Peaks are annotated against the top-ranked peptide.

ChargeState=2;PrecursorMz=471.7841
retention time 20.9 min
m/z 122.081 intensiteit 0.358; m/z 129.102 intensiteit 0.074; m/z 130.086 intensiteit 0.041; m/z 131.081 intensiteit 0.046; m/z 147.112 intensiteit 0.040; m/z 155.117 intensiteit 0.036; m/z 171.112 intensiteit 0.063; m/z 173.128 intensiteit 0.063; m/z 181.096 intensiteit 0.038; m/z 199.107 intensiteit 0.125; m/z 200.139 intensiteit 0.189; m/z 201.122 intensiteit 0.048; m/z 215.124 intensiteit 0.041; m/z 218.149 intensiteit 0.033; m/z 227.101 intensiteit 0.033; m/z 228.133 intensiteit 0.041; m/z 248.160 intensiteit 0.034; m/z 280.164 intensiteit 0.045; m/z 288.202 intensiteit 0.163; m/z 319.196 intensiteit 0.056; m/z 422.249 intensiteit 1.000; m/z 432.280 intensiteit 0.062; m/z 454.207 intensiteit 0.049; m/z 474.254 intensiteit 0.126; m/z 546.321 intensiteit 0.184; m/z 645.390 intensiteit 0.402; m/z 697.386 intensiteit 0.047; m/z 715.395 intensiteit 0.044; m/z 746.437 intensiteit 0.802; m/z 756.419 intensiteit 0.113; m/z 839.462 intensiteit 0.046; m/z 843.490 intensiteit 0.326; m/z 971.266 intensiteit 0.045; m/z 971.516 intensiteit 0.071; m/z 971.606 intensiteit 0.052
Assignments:
147.112,y1+ +K
218.149,y2+ +A
319.196,y3+ +T
432.280,y4+ +I
546.321,y5+ +N
645.390,y6+ +V
746.437,y7+ +T
843.490,y8+ +P
422.249,y8++
129.102,y1-H2O+
130.086,y1-NH3+
200.139,y2-H2O+
201.122,y2-NH3+
280.164,b3-H2O+
171.112,int PT-CO
181.096,int PT-H2O
199.107,int PT
228.133,int NI
ID: VPTVNITAK, probability 0.99
Mods: none | Chemical formula: C42H75N11O13 | Calculated monoisotopic mass: 941.5546 Da | Error: -1.0 ppm | Share of listed intensity explained: 72% | Bonds covered: 8 of 8 | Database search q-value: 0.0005 | Protein: Ribosome biogenesis protein BMS1 (SS50377_15129, V6LWC1) | Organism: Spironucleus salmonicida | Order not fixed by the main ion series: none

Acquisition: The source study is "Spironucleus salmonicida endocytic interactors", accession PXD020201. Derived from Spironucleus salmonicida. Sample conditions: extract: native anti-HA co-immunoprecipitation eluate. Protease for the digest: trypsin. The peptides were measured on Orbitrap Fusion Lumos.